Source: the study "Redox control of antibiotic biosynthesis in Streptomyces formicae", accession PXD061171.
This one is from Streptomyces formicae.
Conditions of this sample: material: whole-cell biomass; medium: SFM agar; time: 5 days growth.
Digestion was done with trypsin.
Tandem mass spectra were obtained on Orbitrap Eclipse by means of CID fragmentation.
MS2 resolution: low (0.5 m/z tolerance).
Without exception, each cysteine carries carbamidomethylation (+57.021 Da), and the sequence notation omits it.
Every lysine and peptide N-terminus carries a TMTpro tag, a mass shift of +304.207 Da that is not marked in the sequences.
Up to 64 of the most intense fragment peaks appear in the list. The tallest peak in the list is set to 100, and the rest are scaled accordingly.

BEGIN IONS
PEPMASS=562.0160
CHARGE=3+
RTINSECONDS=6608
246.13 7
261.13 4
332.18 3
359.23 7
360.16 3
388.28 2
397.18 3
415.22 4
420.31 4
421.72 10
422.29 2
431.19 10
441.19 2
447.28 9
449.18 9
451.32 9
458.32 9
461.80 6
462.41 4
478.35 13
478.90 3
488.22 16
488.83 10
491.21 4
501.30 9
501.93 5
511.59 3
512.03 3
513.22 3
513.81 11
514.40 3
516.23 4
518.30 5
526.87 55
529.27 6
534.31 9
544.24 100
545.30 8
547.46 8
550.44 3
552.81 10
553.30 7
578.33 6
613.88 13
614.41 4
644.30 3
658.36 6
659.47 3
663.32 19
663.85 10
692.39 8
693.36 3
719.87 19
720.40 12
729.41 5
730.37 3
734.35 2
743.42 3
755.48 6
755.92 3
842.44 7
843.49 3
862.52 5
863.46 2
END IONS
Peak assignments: y2 at 246.13, y3 at 359.23, y4 at 458.32, y5 at 529.27, y6 at 658.36, y7 at 729.41, y8^2+ at 421.72, b4 at 743.42, b6^2+ at 478.35, b7^2+ at 513.81, b9^2+ at 613.88, b10^2+ at 663.32, b11^2+ at 719.87, y6 isotope at 659.47, y7 isotope at 730.37
Peptide: PLDLVLAEAVLAR
Estimated confidence: high
Modified residues: only the fixed ones | Formula: C71[13C]7H135N17[15N]2O21 | Calculated mass: 1683.0255 Da | Matched intensity: 25% | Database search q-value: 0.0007 | Protein's organism: Streptomyces formicae